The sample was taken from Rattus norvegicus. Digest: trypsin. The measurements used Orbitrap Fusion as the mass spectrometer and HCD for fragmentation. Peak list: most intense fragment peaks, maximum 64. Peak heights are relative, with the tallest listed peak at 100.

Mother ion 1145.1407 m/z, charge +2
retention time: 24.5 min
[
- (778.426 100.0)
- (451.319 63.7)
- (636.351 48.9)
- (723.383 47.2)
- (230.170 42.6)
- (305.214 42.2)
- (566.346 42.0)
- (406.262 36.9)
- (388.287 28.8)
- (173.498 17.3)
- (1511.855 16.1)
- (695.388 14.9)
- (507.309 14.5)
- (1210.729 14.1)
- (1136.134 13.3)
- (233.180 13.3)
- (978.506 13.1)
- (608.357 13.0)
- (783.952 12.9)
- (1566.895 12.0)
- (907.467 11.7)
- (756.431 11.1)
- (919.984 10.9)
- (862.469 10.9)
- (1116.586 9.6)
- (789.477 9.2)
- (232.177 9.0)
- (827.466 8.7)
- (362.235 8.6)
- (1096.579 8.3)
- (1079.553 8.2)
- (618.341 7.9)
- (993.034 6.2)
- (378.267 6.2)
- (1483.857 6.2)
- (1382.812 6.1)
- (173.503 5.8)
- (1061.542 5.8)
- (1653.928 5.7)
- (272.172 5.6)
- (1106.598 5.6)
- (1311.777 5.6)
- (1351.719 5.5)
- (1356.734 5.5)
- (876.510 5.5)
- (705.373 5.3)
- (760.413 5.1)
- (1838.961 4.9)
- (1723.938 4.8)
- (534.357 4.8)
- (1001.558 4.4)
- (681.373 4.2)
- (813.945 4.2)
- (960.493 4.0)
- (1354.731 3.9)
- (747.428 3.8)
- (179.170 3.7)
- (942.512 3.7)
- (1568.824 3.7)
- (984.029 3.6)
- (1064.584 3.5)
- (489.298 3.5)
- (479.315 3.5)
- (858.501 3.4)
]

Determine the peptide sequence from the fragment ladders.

A neutral mass of 2288.267 Da follows from the precursor at m/z 1145.1407 with charge 2+.

The y series is read from the C-terminus and starts from water plus a proton (19.018):
y1 451.319: +432.301 = K(+304.21)
y2 566.346: +115.027 = D
y3 681.373: +115.027 = D
y4 778.426: +97.053 = P
y5 1210.729: +432.303 = K(+304.21)
y6 1311.777: +101.048 = T
y7 1382.812: +71.035 = A
y9 1566.895: +184.083 = a gap that may be P + S (this step gives no order)
y10 1653.928: +87.033 = S
The last y ion falls 635.35 short of MH+, which corresponds to residues not identified by this step

Here is the b series, read from the N-terminus and starting from a proton (1.007):
b1 406.262: +405.255 = T with the terminal +304.21
b2 507.309: +101.047 = T
b3 636.351: +129.042 = E
b4 723.383: +87.032 = S
b6 907.467: +184.084 = a gap that may be P + S (this step gives no order)
b7 978.506: +71.039 = A
b8 1079.553: +101.047 = T
b9 1511.855: +432.302 = K(+304.21)
b11 1723.938: +212.083 = a gap that may be D + P (this step gives no order)
b12 1838.961: +115.023 = D
What is left from the last b ion to MH+ less water: 432.30 = K(+304.21)

Partial sequence: [TMTpro]-TTES{184.084}ATK[TMTpro]PDDK[TMTpro].

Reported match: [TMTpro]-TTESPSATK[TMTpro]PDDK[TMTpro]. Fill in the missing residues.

PS accounts for the 184.084 gap (calc. 184.085).
Whole peptide: calculated 2288.268 Da, measured 2288.267.

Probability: 99%
Explained peaks: 451.319 y1, 566.346 y2, 681.373 y3, 778.426 y4, 1210.729 y5, 1311.777 y6, 1382.812 y7, 1566.895 y9, 783.952 y9++, 1653.928 y10, 827.466 y10++, 942.512 y12++, 406.262 b1, 507.309 b2, 636.351 b3, 723.383 b4, 907.467 b6, 978.506 b7, 1079.553 b8, 1511.855 b9, 756.431 b9++, 1723.938 b11, 862.469 b11++, 1838.961 b12, 919.984 b12++, 760.413 y4-H2O, 489.298 b2-H2O, 618.341 b3-H2O, 705.373 b4-H2O, 960.493 b7-H2O, 1061.542 b8-H2O, 747.428 b9-H2O++, 378.267 a1, 479.315 a2, 608.357 a3, 695.388 a4, 1483.857 a9, 1136.134 precursor-H2O++, 534.357 internal TK[TMTpro], 789.477 internal PSATK[TMTpro], 305.214 cleaved tag